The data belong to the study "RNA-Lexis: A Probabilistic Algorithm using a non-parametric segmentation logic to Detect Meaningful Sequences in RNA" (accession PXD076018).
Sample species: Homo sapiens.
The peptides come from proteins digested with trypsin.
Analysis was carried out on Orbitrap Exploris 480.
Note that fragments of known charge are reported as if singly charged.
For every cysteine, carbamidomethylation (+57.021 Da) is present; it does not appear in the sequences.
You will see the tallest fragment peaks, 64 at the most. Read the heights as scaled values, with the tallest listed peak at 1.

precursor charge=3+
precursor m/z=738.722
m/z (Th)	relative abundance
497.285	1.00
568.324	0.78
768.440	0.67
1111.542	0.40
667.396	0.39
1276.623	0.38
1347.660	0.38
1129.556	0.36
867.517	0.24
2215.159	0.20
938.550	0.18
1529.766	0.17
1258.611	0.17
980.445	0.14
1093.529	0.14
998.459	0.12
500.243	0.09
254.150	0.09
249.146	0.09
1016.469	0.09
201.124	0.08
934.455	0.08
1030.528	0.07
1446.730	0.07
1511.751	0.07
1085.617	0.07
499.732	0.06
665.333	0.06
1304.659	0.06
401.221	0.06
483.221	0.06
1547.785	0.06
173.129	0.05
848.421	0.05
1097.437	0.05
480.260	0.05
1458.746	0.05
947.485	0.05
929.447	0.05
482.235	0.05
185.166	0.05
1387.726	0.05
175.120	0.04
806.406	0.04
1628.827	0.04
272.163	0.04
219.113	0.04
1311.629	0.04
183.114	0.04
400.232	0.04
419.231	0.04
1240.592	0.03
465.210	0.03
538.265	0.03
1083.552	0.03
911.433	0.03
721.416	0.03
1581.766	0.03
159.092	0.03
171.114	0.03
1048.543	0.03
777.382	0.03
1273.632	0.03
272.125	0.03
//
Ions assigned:
y1: 175.120
y4: 400.232
y5: 497.285
y5 2+: 249.146
y6: 568.324
y7: 667.396
y8: 768.440
y9: 867.517
y10: 938.550
y11: 1085.617
b11: 1016.469
b12: 1129.556
b13: 1276.623
b14: 1347.660
b15: 1446.730
b16: 1547.785
y5-NH3: 480.260
b5-H2O: 482.235
b5-NH3: 483.221
b10-H2O: 911.433
b11-H2O: 998.459
b11-H2O 2+: 499.732
b12-H2O: 1111.542
b13-H2O: 1258.611
b14-H2O 2+: 665.333
b16-H2O: 1529.766
b17-H2O: 1628.827
AV internal: 171.114
SL-CO internal: 173.129
SL-H2O internal: 183.114
SL internal: 201.124
FA internal: 219.113
AVT-H2O internal: 254.150
AVT internal: 272.163
SLFA internal: 419.231
Top hit: (+43.01)-EAAGKSSGPTSLFAVTVAPPGAR, probability 30%; or EAAGK(+43.01)SSGPTSLFAVTVAPPGAR, probability 5%
Localization is not certain.
Neutral mass: 2213.144 Da